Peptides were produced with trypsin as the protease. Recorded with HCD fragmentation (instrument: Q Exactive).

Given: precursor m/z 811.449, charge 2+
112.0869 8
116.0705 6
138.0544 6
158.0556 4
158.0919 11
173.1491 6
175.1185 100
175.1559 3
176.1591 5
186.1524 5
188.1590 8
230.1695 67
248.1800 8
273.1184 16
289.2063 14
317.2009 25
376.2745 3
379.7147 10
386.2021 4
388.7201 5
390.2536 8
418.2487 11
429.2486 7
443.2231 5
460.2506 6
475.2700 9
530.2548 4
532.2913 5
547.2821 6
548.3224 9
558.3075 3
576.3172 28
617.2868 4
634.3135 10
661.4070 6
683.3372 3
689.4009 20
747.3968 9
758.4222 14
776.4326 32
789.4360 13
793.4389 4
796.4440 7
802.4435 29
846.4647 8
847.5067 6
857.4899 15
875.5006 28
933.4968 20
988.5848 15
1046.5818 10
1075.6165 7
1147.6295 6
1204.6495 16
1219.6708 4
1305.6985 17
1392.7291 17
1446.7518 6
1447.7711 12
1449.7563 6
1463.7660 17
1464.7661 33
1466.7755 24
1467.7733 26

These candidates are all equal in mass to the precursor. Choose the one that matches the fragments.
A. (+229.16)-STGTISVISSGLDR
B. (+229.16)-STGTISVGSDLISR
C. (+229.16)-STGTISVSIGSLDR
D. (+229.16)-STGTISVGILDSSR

Candidate A: (+229.16)-STGTISVISSGLDR.

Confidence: 99%
Explained peaks: [(112.0869, "imm. R-NH3"), (158.0919, "y(1)-NH3"), (175.1185, "y(1)"), (230.1695, "cleaved tag"), (273.1184, "y(2)-NH3"), (289.2063, "a(1)"), (317.2009, "b(1)"), (386.2021, "y(3)-NH3"), (390.2536, "a(2)"), (418.2487, "b(2)"), (443.2231, "y(4)-NH3"), (460.2506, "y(4)"), (475.2700, "b(3)"), (530.2548, "y(5)-NH3"), (547.2821, "y(5)"), (548.3224, "a(4)"), (558.3075, "b(4)-H2O"), (576.3172, "b(4)"), (617.2868, "y(6)-NH3"), (634.3135, "y(6)"), (661.4070, "a(5)"), (689.4009, "b(5)"), (747.3968, "y(7)"), (758.4222, "b(6)-H2O"), (776.4326, "b(6)"), (802.4435, "prec-H2O++"), (846.4647, "y(8)"), (847.5067, "a(7)"), (857.4899, "b(7)-H2O"), (875.5006, "b(7)"), (933.4968, "y(9)"), (988.5848, "b(8)"), (1046.5818, "y(10)"), (1075.6165, "b(9)"), (1147.6295, "y(11)"), (1204.6495, "y(12)"), (1219.6708, "b(11)"), (1305.6985, "y(13)"), (1447.7711, "b(13)")]